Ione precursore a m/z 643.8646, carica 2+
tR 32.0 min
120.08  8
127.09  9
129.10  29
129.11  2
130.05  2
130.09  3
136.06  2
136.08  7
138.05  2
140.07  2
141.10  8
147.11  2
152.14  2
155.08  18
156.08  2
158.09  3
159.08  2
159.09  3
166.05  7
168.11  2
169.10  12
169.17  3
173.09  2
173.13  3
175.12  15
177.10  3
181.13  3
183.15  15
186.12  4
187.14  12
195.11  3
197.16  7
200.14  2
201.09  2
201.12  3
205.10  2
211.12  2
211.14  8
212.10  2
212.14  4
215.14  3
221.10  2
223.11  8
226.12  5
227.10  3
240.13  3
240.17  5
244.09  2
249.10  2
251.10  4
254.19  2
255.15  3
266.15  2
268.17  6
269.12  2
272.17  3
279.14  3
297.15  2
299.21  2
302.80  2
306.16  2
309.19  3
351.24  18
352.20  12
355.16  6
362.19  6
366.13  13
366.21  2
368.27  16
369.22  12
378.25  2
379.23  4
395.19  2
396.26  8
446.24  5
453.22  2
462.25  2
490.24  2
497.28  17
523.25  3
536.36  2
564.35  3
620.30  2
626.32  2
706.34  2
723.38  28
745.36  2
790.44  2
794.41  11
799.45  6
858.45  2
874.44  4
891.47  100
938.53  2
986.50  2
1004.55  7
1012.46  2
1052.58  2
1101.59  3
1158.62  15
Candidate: KGPLPAPEQPPR - 99%
Chemical formula: C58H95N17O16
Mass error: +0.3 ppm
Backbone bonds with an ion: 11 of 11
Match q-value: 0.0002
Measured neutral mass: 1285.715 Da
Order taken from the database: none
Matched peaks:
m/z 175.12: y1
m/z 272.17: y2
m/z 369.22: y3
m/z 497.28: y4
m/z 626.32: y5
m/z 723.38: y6
m/z 362.19: y6 2+
m/z 794.41: y7
m/z 891.47: y8
m/z 446.24: y8 2+
m/z 1004.55: y9
m/z 1101.59: y10
m/z 1158.62: y11
m/z 186.12: b2
m/z 396.26: b4
m/z 564.35: b6
m/z 790.44: b8
m/z 158.09: y1-NH3
m/z 255.15: y2-NH3
m/z 352.20: y3-NH3
m/z 874.44: y8-NH3
m/z 168.11: b2-H2O
m/z 169.10: b2-NH3
m/z 266.15: b3-NH3
m/z 378.25: b4-H2O
m/z 379.23: b4-NH3
m/z 368.27: a4
m/z 536.36: a6
m/z 127.09: int GP-CO
m/z 155.08: int GP
m/z 183.15: int PL-CO
m/z 195.11: int PP
m/z 211.14: int PL
m/z 226.12: int QP
m/z 227.10: int PE
m/z 268.17: int GPL
m/z 355.16: int PEQ
m/z 395.19: int PAPE
m/z 523.25: int PAPEQ
m/z 620.30: int PAPEQP
m/z 129.11: imm(R)

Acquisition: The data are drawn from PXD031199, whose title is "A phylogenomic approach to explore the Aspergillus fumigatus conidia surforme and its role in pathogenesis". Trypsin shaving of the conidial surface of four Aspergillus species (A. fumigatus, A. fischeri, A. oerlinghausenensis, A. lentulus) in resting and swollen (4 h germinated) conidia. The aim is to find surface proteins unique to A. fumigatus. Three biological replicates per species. The sample: material: conidial surface peptides (trypsin shaving); medium: potato dextrose agar. The peptides come from proteins digested with trypsin. These spectra were measured on Q Exactive HF.